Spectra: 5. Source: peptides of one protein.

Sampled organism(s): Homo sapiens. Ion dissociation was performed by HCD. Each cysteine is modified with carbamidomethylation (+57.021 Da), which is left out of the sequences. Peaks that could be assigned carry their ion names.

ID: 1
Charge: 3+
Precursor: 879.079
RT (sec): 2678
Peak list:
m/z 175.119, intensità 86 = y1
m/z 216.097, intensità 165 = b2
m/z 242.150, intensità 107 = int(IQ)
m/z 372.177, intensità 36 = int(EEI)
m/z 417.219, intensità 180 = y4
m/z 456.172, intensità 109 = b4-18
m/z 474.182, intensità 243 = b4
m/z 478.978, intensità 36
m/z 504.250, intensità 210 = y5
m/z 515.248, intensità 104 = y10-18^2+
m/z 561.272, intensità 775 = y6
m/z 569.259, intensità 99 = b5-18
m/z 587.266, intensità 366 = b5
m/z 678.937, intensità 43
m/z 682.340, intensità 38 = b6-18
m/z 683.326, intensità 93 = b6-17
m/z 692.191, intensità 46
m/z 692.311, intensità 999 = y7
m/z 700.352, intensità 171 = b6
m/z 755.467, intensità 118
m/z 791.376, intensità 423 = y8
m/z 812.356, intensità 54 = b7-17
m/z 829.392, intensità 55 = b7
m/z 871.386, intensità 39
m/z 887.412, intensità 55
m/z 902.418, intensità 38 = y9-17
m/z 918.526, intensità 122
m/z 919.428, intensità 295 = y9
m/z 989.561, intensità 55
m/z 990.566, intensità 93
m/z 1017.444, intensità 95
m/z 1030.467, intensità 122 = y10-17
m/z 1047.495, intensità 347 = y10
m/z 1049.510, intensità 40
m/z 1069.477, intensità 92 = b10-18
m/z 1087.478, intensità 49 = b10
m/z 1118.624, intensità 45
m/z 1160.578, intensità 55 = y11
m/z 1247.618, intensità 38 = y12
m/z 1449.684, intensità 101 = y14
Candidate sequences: {"NTEEIIEGNSVDSSIQQVMGSGGQR": "99%"}

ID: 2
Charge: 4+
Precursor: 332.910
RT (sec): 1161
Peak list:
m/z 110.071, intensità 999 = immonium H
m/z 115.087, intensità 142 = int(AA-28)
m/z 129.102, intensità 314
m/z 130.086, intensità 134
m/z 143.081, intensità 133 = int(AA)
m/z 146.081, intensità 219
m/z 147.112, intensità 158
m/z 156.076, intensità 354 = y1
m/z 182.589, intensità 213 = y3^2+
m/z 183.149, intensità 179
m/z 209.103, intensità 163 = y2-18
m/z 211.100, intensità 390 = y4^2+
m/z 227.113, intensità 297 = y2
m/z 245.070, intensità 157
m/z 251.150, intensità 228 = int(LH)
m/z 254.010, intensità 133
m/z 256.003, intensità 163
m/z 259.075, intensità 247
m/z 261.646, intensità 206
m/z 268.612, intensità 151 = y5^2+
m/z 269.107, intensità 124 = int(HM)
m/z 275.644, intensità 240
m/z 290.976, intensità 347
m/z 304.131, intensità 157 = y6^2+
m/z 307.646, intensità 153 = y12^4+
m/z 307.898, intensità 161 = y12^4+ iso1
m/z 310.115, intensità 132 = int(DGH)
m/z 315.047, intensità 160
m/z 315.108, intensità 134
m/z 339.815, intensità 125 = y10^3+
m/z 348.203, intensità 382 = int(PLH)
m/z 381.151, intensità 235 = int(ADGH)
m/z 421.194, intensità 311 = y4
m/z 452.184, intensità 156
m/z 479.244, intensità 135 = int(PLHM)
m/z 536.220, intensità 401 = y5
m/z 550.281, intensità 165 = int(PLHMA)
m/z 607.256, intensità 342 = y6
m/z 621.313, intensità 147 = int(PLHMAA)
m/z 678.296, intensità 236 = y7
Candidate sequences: {"TPLHMAAADGHAH": "99%"}

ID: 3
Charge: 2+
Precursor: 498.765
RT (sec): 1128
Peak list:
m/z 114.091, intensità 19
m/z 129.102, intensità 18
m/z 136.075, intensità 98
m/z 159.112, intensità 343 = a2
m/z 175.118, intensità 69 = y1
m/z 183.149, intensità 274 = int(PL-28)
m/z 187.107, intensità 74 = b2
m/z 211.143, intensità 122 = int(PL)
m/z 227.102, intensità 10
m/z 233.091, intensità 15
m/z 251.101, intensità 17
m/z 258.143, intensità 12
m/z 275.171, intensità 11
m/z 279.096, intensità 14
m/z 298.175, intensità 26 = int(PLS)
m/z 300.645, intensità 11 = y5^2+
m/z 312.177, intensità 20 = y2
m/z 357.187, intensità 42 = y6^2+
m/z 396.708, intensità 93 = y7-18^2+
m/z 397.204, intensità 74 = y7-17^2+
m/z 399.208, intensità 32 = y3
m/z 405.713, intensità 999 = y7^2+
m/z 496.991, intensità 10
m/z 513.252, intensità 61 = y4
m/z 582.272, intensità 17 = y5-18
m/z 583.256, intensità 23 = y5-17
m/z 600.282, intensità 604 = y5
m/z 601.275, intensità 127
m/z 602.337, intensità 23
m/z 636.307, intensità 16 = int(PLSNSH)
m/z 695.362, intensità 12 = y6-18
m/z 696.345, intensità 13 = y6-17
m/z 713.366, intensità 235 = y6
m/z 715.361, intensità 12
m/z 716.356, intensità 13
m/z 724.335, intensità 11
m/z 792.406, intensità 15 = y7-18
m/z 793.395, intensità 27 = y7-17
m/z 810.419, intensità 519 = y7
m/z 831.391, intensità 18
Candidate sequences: {"SVPLSNSHR": "99%"}

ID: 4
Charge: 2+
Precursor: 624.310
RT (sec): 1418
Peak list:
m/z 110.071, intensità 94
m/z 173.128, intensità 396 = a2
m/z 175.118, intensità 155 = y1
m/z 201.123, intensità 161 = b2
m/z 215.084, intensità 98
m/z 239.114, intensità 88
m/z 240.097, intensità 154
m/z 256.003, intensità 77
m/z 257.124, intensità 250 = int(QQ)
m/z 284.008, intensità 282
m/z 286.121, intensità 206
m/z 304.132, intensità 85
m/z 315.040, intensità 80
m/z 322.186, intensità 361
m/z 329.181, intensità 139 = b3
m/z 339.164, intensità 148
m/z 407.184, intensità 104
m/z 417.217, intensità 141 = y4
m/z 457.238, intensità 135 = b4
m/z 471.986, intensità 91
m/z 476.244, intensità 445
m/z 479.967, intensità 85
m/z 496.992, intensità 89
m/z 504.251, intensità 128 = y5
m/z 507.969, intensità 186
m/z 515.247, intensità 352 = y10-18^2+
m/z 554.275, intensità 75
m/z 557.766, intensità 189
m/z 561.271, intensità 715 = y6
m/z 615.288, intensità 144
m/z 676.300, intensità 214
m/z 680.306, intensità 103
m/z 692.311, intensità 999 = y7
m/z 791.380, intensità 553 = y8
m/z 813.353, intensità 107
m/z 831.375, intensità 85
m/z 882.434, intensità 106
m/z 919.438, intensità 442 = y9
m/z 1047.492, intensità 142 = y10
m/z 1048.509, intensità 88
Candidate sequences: {"SIQQVMGSGGQR": "99%"}

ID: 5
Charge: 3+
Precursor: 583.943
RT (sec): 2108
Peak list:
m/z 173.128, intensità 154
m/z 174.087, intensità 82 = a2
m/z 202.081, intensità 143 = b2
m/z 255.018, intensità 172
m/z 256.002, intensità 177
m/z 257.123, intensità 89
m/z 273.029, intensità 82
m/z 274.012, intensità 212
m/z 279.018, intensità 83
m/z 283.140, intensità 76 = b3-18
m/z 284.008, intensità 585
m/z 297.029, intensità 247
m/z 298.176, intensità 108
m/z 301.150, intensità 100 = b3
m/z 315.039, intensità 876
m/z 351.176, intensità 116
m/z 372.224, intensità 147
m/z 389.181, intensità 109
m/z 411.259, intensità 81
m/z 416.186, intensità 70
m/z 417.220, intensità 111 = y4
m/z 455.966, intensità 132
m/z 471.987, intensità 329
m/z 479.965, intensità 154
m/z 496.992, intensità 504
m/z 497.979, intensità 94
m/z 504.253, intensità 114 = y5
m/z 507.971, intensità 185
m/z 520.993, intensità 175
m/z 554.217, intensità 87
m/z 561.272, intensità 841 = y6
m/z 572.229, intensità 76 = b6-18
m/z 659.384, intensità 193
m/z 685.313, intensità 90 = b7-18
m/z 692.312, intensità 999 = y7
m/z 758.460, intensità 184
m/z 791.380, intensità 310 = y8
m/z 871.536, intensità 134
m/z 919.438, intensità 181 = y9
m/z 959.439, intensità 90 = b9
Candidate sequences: {"NSVDSSIQQVMGSGGQR": "99%"}

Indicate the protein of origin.
GA-binding protein subunit beta-2 (GABPB2, Q8TAK5).

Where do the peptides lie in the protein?
TPLHMAAADGHAH (73-85), SVPLSNSHR (235-243), NTEEIIEGNSVDSSIQQVMGSGGQR (247-271), NSVDSSIQQVMGSGGQR (255-271), SIQQVMGSGGQR (260-271).

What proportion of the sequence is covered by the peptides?
10% of the sequence (47 out of 448 residues).